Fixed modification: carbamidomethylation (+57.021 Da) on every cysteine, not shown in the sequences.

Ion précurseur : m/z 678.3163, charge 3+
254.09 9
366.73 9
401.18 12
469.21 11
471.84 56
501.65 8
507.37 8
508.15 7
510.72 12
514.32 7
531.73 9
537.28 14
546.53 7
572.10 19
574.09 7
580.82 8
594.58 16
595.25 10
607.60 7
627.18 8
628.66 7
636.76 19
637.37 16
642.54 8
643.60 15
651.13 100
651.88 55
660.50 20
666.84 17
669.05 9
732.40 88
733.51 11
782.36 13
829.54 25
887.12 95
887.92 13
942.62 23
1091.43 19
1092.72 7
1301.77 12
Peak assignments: y6(2+) (366.73) | y8(2+) (471.84) | y9(2+) (507.37) | b8(2+) (510.72) | b9-H2O(2+) (537.28) | b9(2+) (546.53) | b10(2+) (595.25) | b11-H2O(2+) (642.54) | b11(2+) (651.13) | y6 (732.40) | y6 iso1 (733.51) | y14(2+) (829.54) | y15(2+) (887.12) | y8 (942.62) | b9 (1091.43) | b11 (1301.77)
Proposed peptide: FLDDEREDAPLPTEEEK
Confidence in the match: 90%
Modifications: none; Monoisotopic mass: 2031.9273 Da; Explained intensity: 61%; Cleavages seen: 6 of 16; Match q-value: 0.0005; Taxon: Mus musculus; Observed mass: 2031.927 Da; Residues the ladder does not order: F1-L2, D4-D8, P12-K17

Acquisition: The study's record names Mus musculus and Rattus norvegicus. The sample: material: brain plasma membrane-enriched fraction; genotype: wild type; extract: solubilised in ComplexioLyte CL-91. Peptides were generated by digestion with trypsin. MS2 resolution: low (0.5 m/z tolerance).